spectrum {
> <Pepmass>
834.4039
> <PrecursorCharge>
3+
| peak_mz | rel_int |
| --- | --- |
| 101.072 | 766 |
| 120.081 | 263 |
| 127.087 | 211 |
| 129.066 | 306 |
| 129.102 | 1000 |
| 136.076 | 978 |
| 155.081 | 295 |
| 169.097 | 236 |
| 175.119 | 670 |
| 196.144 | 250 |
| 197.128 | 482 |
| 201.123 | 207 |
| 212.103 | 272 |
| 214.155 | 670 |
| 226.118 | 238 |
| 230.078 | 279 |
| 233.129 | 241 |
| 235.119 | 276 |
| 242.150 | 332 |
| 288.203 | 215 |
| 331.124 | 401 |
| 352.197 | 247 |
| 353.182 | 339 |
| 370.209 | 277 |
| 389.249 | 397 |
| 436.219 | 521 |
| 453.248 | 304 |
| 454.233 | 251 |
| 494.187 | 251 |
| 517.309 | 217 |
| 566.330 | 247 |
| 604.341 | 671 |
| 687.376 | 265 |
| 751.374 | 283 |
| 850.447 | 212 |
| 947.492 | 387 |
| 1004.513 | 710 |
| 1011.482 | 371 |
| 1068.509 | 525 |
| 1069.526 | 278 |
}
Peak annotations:
* 175.12 = y1 +R
* 288.20 = y2 +L
* 389.25 = y3 +T
* 517.31 = y4 +Q
* 604.34 = y5 +S
* 751.37 = y6 +M[Oxidation]
* 1011.48 = y8 +PY
* 1068.51 = y9 +G
* 242.15 = b2 +QI
* 370.21 = b3 +Q
* 687.38 = y6-CH4SO
* 850.45 = y7-CH4SO
* 947.49 = y8-CH4SO
* 1004.51 = y9-CH4SO
* 352.20 = b3-H2O
* 353.18 = b3-NH3
* 453.25 = b4-H2O
* 454.23 = b4-NH3
* 566.33 = b5-H2O
* 101.07 = a1
* 214.16 = a2
* 127.09 = GP-CO internal
* 155.08 = GP internal
* 230.08 = ND internal
* 331.12 = TND internal
* 494.19 = YTND internal
* 136.08 = imm. Y
Proposed sequence: QIQTLYTNDLDQGPYM[Oxidation]SQTLR
Match confidence: 99%
Modified residues: oxidation on M16; Molecular formula: C107H169N29O38S; Share of listed intensity explained: 70%; Backbone bonds with an ion: 10 of 20; Neutral mass: 2500.190 Da; Order not fixed by the main ion series: Q1-I2, T4-Q12, P14-Y15

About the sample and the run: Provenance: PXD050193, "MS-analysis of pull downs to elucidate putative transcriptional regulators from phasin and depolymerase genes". Origin (species): Cupriavidus necator H16. Recorded for this sample: strain: Re2058/pCB113 (derived from H16); material: promoter pull-down eluate from crude protein extract; medium: mineral salts medium with canola oil and urea; treatment: promoter DNA pull-down. The peptides result from digestion with trypsin. The mass spectrometer was Q Exactive HF. Peaks come from MaxQuant's processed lists, in which most multiply charged fragments are given as 1+.